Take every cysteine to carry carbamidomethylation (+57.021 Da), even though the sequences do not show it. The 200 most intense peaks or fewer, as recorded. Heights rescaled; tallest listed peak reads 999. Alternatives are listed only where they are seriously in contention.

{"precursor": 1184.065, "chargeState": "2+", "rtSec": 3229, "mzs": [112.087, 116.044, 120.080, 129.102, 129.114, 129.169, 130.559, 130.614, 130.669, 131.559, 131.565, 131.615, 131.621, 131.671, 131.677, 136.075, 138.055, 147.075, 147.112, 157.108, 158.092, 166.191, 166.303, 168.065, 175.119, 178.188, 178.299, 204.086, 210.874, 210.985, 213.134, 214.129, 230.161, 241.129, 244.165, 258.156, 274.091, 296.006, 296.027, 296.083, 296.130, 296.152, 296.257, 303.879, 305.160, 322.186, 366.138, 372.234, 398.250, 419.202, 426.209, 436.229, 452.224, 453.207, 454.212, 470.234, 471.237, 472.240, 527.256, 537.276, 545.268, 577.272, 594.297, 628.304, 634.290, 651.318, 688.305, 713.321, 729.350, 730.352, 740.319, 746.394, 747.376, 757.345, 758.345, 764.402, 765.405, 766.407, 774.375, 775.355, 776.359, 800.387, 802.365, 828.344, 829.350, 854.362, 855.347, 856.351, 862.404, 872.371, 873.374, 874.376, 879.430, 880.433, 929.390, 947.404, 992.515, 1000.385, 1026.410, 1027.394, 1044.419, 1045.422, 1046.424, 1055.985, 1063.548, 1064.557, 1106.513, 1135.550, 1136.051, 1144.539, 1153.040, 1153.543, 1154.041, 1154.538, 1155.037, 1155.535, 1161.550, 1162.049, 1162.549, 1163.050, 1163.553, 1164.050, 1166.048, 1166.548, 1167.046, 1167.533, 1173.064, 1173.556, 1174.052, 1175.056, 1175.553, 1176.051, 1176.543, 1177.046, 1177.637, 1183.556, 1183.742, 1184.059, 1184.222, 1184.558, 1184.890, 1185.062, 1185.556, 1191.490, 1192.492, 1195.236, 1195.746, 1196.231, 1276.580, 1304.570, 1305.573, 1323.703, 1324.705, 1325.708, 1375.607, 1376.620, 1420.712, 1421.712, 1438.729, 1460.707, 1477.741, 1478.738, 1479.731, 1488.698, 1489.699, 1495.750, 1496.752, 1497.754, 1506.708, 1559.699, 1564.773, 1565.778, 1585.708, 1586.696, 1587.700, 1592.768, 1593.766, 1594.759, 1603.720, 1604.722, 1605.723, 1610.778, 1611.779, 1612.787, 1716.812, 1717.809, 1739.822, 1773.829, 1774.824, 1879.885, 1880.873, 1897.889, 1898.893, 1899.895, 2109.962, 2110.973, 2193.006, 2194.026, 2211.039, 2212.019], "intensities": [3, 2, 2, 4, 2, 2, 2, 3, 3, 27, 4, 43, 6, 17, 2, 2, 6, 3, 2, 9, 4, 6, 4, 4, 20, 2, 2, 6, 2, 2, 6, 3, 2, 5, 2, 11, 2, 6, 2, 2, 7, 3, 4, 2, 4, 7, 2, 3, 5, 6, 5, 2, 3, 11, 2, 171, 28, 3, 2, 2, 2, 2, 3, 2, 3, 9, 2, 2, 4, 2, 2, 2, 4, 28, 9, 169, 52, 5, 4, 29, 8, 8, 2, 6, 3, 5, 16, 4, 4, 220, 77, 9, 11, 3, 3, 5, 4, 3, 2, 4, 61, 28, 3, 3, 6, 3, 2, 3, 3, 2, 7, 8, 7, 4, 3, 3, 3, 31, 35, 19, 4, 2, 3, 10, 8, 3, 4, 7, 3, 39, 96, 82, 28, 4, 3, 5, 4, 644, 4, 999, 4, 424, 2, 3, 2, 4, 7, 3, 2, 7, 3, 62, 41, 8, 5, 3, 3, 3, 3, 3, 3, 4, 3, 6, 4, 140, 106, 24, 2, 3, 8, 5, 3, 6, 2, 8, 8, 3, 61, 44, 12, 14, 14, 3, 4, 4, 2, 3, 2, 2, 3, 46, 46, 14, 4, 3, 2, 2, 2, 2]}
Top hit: RTPDGTEN(+0.98)GDFLALDLGGTNFR [confident]
Modifications: deamidation on N8
Bond coverage: 19 of 21
Protein match: Hexokinase-1 (HK1, P19367)
Residues: 518-539
Taxon: Homo sapiens
Residues whose order the peaks leave open: R1-T2, P3-D4
Matched peaks: 112.09 = imm(R-NH3), 120.08 = imm(F), 129.11 = a1, 157.11 = y1-H2O, 158.09 = y1-NH3, 175.12 = y1, 230.16 = a2, 241.13 = b2-NH3, 258.16 = b2, 305.16 = y2-NH3, 322.19 = y2, 419.20 = y3-NH3, 436.23 = y3, 452.22 = b4-H2O, 453.21 = b4-NH3, 454.21 = b4-NH3+i, 470.23 = b4, 471.24 = b4+i, 472.24 = b4+2i, 527.26 = b5, 537.28 = y4, 577.27 = y5-NH3, 594.30 = y5, 628.30 = b6, 634.29 = y6-NH3, 651.32 = y6, 688.31 = b13^2, 729.35 = a7, 730.35 = a7+i, 740.32 = b7-NH3, 746.39 = y7-H2O, 747.38 = y7-NH3, 757.35 = b7, 758.35 = b7+i, 764.40 = y7, 765.41 = y7+i, 766.41 = y7+2i, 802.37 = b15^2, 854.36 = b8-H2O, 855.35 = b8-NH3, 856.35 = b8-NH3+i, 862.40 = y8-NH3, 872.37 = b8, 873.37 = b8+i, 874.38 = b8+2i, 879.43 = y8, 880.43 = y8+i, 929.39 = b9, 992.52 = y9, 1026.41 = b10-H2O, 1027.39 = b10-NH3, 1044.42 = b10, 1045.42 = b10+i, 1046.42 = b10+2i, 1063.55 = y10, 1064.56 = y10+i, 1175.06 = precursor-H2O^2, 1175.55 = precursor-NH3^2, 1176.05 = precursor-NH3^2+i, 1176.54 = precursor-NH3^2+2i, 1177.05 = precursor-NH3^2+3i, 1184.06 = precursor^2, 1184.56 = precursor^2+i, 1185.06 = precursor^2+2i, 1185.56 = precursor^2+3i, 1191.49 = b11, 1192.49 = b11+i, 1276.58 = a12, 1304.57 = b12, 1305.57 = b12+i, 1323.70 = y12, 1324.71 = y12+i, 1325.71 = y12+2i, 1375.61 = b13, 1376.62 = b13+i, 1420.71 = y13-H2O, 1421.71 = y13-H2O+i, 1438.73 = y13, 1460.71 = a14, 1477.74 = y14-H2O, 1478.74 = y14-H2O+i, 1479.73 = y14-H2O+2i, 1488.70 = b14, 1489.70 = b14+i, 1495.75 = y14, 1496.75 = y14+i, 1497.75 = y14+2i, 1585.71 = b15-H2O, 1586.70 = b15-NH3, 1587.70 = b15-NH3+i, 1592.77 = y15-H2O, 1593.77 = y15-H2O+i, 1594.76 = y15-H2O+2i, 1603.72 = b15, 1604.72 = b15+i, 1605.72 = b15+2i, 1610.78 = y15, 1611.78 = y15+i, 1612.79 = y15+2i, 1716.81 = b16, 1717.81 = b16+i, 1739.82 = y16, 1773.83 = b17, 1774.82 = b17+i, 1879.89 = y18-H2O, 1880.87 = y18-NH3, 1897.89 = y18, 1898.89 = y18+i, 1899.90 = y18+2i, 2109.96 = y20, 2110.97 = y20+i, 2193.01 = b21, 2194.03 = b21+i

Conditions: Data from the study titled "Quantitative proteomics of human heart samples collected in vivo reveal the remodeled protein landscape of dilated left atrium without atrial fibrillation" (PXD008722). Sampled organism(s): Homo sapiens. The sample: material: right atrium biopsy; clinical group: mitral valve regurgitation; fraction: 12. Proteolysis: trypsin. How were the spectra acquired? On Q Exactive, using HCD.